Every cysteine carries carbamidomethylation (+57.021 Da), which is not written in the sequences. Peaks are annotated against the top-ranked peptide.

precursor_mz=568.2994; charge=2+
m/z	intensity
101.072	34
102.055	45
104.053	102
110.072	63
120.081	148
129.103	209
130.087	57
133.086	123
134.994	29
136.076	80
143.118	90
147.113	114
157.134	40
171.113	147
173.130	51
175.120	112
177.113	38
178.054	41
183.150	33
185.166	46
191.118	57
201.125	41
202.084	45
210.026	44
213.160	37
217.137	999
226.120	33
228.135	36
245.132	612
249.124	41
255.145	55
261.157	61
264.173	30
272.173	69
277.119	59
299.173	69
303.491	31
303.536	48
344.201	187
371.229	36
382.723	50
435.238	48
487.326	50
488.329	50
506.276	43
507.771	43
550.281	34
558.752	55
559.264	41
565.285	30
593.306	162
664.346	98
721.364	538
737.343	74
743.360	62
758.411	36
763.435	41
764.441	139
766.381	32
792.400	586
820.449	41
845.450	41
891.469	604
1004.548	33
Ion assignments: 175.120 y1, 272.173 y2, 435.238 y3, 506.276 y4, 593.306 y5, 664.346 y6, 721.364 y7, 792.400 y8, 891.469 y9, 1004.548 y10, 245.132 b2, 344.201 b3, 255.145 y2-17, 217.137 a2, 143.118 int. VA-28, 171.113 int. VA, 185.166 int. IV-28, 213.160 int. IV, 228.135 int. VAG, 299.173 int. VAGA, 104.053 immonium M, 136.076 immonium Y
First choice: MIVAGASAYPR
Chance of being right: 99%
Close rivals: none close
Modified residues: none
Calculated mass: 1134.5856 Da
Error: -1.2 ppm
Explained intensity: 67%
Bond coverage: 10 of 10
Protein match: Serine hydroxymethyltransferase (glyA, A0ABT6TTN9)
Location: 167-177

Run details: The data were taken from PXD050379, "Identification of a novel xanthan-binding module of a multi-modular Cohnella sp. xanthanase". Biological source: Cohnella sp. Culture supernatants in LDS buffer, short NuPAGE run, in-gel trypsin digestion; nanoLC C18 110 min gradient on Q Exactive HF-X, positive DDA HCD; MaxQuant LFQ. Proteolysis: trypsin. These are HCD spectra.